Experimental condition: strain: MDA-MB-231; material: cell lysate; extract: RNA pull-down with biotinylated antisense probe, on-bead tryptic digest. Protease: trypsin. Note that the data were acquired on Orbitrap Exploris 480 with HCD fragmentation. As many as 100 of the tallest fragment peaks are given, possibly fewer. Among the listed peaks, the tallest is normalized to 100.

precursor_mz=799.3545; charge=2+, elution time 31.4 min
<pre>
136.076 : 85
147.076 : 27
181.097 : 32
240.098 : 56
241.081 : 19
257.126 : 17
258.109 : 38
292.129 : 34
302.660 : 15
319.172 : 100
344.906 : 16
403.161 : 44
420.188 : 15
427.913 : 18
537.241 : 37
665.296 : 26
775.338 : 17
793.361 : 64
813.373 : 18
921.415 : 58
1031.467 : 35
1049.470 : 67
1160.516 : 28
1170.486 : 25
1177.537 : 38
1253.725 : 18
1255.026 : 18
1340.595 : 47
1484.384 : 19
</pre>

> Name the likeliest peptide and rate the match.
1. EQYQQQQQW[Dioxidation]GSR (90%)

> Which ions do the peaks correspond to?
319.17 (y3), 537.24 (y4), 665.30 (y5), 793.36 (y6), 921.42 (y7), 1049.47 (y8), 1177.54 (y9), 1340.60 (y10), 258.11 (b2), 775.34 (y6-H2O), 1031.47 (y8-H2O), 1160.52 (y9-NH3), 240.10 (b2-H2O), 241.08 (b2-NH3), 403.16 (b3-H2O), 257.13 (internal QQ), 292.13 (internal QY), 420.19 (internal QYQ), 136.08 (Y immonium)

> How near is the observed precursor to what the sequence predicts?
The calculated m/z equals 799.3531; accordingly, the error equals +1.7 ppm.

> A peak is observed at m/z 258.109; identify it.
The identity of the m/z 258.109 peak is b2: the first 2 residues (EQ), charge 1+.